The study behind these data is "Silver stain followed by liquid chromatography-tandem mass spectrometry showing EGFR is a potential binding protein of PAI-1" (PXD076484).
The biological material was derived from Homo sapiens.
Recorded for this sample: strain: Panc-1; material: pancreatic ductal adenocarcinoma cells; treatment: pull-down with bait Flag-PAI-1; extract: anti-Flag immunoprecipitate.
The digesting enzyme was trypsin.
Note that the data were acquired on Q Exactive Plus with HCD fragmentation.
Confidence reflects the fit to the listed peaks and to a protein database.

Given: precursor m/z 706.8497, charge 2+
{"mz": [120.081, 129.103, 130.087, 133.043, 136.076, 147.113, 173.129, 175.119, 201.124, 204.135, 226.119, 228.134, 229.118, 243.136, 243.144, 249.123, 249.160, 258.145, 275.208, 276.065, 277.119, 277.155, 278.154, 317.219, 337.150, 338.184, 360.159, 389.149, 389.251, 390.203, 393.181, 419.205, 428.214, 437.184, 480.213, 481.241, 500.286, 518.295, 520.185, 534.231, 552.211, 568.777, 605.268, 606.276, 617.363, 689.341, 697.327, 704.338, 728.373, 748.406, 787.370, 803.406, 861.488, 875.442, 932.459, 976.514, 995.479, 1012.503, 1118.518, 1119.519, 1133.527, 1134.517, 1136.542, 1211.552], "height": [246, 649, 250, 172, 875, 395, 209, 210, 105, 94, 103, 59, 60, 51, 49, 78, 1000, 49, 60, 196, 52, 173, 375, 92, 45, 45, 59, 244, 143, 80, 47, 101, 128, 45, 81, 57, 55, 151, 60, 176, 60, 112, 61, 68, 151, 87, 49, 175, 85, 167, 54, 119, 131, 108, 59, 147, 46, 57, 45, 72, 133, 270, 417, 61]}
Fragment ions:
| m/z | ion |
|---|---|
| 147.11 | y1+ +K |
| 275.21 | y2+ +K |
| 389.25 | y3+ +N |
| 518.30 | y4+ +E |
| 617.36 | y5+ +V |
| 748.41 | y6+ +M |
| 861.49 | y7+ +L |
| 976.51 | y8+ +D |
| 1136.54 | y9+ +C[Carbamidomethyl] |
| 568.78 | y9++ |
| 277.16 | b2+ +YI |
| 437.18 | b3+ +C[Carbamidomethyl] |
| 552.21 | b4+ +D |
| 129.10 | y1-H2O+ |
| 130.09 | y1-NH3+ |
| 500.29 | y4-H2O+ |
| 1119.52 | y9-NH3+ |
| 249.16 | a2+ |
| 201.12 | int. DL-CO |
| 229.12 | int. DL |
| 243.14 | int. NK |
| 276.07 | int. C[Carbamidomethyl]D |
| 360.16 | int. DLM |
| 389.15 | int. IC[Carbamidomethyl]D |
| 133.04 | immonium C(cam) |
| 136.08 | immonium Y |
Assignment: YIC[Carbamidomethyl]DLMVENKK
P(correct): 0.99
Could also be: none
Modified residues: carbamidomethylation on C3 | Formula: C61H101N15O19S2 | Precursor mass error: +0.6 ppm | Share of listed intensity explained: 60% | From protein: Phosphatidylinositol-3,5-bisphosphate 3-phosphatase MTMR14 (MTMR14, Q8NCE2) | Location: 210-220 | Taxon: Homo sapiens | Observed mass: 1411.685 Da | Stretches of unproven order: Y1-I2
Probably mixed in: RFDDAVVQSDMK/2 at m/z 705.84, with y2+ 278.15, y3+ 393.18, b3+ 419.21, y4+ 480.21, b4+ 534.23, b5+ 605.27, b6+ 704.34, b7+ 803.41, b10+ 1133.53